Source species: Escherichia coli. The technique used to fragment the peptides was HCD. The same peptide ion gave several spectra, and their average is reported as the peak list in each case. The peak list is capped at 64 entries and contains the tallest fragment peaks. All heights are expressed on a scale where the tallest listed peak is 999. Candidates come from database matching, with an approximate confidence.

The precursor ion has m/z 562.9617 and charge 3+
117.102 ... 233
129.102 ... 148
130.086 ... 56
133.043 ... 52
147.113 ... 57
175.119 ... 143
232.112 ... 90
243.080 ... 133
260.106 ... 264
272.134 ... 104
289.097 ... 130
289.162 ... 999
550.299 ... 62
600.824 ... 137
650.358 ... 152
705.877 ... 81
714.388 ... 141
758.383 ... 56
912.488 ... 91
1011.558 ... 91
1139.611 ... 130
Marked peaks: 175.119 (y1 +R), 289.162 (y2 +N), 758.383 (y7), 550.299 (y10 2+ +GKR), 600.824 (y11 2+ +T), 650.358 (y12 2+ +V), 714.388 (y13 2+ +Q), 260.106 (b2 +VC(cam)), 272.134 (y2-NH3), 705.877 (y13-NH3 2+), 232.112 (a2), 289.097 (internal-C(cam)Q), 133.043 (immonium C(cam))
Rank 1: VC(cam)QVTGKRPVTGN(deam)NR
Certainty: firm
Modifications: carbamidomethylation on C2 and deamidation on N13
Calculated monoisotopic mass: 1685.8631 Da
Bonds covered: 7 of 14
Protein match: Large ribosomal subunit protein bL28 (rpmB, P0A7M2)
Location: 4-18
Organism: Escherichia coli